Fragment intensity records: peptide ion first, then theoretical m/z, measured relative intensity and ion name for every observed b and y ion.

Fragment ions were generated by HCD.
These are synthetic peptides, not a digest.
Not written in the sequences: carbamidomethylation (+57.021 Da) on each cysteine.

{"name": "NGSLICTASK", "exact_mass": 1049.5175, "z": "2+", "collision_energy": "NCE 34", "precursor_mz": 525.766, "moz": [147.1128, 172.0717, 234.1448, 259.1037, 305.1819, 340.1758, 372.1878, 396.7178, 406.2296, 440.2339, 566.2603, 679.3444, 792.4284, 879.4604, 936.4819], "rel_int": [131, 362, 229, 198, 164, 48, 49, 9, 281, 12, 990, 1000, 576, 329, 176], "assignment": ["y1", "b2", "y2", "b3", "y3", "y6^2+", "b4", "y7^2+", "y4", "y8^2+", "y5", "y6", "y7", "y8", "y9"]}

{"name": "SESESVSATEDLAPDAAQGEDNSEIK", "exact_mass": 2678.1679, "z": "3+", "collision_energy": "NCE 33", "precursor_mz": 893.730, "moz": [147.1128, 217.0819, 260.1969, 304.1139, 389.2395, 433.1565, 476.2715, 520.1885, 590.3144, 619.2570, 687.3126, 705.3414, 706.2890, 722.8312, 777.3261, 834.3840, 891.4054, 1019.4640, 1090.5011, 1122.4434, 1161.5382, 1235.5273, 1276.5652, 1306.5645, 1373.6179, 1444.6550], "rel_int": [230, 321, 197, 153, 40, 59, 87, 76, 192, 88, 560, 207, 33, 81, 20, 101, 988, 285, 355, 193, 234, 28, 178, 29, 1000, 107], "assignment": ["y1", "b2", "y2", "b3", "y3", "b4", "y4", "b5", "y5", "b6", "y13^2+", "y6", "b7", "y14^2+", "b8", "y7", "y8", "y9", "y10", "b11", "y11", "b12", "y12", "b13", "y13", "y14"]}

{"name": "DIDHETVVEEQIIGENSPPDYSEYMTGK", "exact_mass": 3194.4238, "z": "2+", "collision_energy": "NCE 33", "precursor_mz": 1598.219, "moz": [305.1819, 711.2944, 815.3604, 1287.5562], "rel_int": [704, 659, 716, 1000], "assignment": ["y3", "b6", "y7", "y11"]}